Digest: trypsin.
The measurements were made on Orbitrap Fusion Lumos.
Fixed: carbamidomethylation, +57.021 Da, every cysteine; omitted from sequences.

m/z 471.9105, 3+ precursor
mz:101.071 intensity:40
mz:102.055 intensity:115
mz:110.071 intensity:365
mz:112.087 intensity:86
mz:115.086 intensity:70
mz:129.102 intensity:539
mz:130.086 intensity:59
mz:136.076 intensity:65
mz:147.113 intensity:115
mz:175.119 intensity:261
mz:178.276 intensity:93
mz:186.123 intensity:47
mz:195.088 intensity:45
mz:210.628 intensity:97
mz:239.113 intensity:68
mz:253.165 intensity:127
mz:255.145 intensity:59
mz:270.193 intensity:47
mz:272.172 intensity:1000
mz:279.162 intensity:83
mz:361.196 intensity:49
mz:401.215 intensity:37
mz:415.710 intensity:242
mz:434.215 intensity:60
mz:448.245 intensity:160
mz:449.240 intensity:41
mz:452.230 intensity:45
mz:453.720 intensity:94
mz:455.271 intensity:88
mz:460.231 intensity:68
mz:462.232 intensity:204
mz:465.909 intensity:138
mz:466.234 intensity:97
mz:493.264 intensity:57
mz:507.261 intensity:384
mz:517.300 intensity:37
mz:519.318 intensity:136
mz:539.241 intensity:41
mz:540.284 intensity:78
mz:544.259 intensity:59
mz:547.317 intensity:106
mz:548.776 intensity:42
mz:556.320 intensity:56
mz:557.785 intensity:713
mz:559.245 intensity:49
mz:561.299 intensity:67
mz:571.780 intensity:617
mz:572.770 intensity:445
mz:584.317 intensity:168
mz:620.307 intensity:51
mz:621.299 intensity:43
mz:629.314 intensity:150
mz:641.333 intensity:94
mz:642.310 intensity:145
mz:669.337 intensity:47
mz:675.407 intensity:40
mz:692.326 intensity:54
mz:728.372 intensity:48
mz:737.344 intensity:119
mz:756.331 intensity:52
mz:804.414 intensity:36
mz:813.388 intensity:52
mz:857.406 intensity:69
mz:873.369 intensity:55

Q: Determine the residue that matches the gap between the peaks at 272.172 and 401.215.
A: A difference of 129.043 is observed; it matches glutamate (E), residue mass 129.043.

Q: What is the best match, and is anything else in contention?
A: LRGAGEGSEREPR [99%]

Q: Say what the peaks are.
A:
mz,ion
272.172,y2
571.780,b11++
572.770,y11++
507.261,b10++
175.119,y1
415.710,y7++
584.317,b6
642.310,y12-NH3++
465.909,p-H2O+++
253.165,b2-NH3
102.055,imm E
466.234,p-NH3+++
641.333,b7
455.271,b5
112.087,imm R-NH3
279.162,y4++
540.284,y4-NH3
857.406,b9
434.215,y12+++
544.259,y10++
255.145,y2-NH3
556.320,a6
813.388,y7-NH3
620.307,b12++
728.372,b8
669.337,y5-NH3
270.193,b2
401.215,y3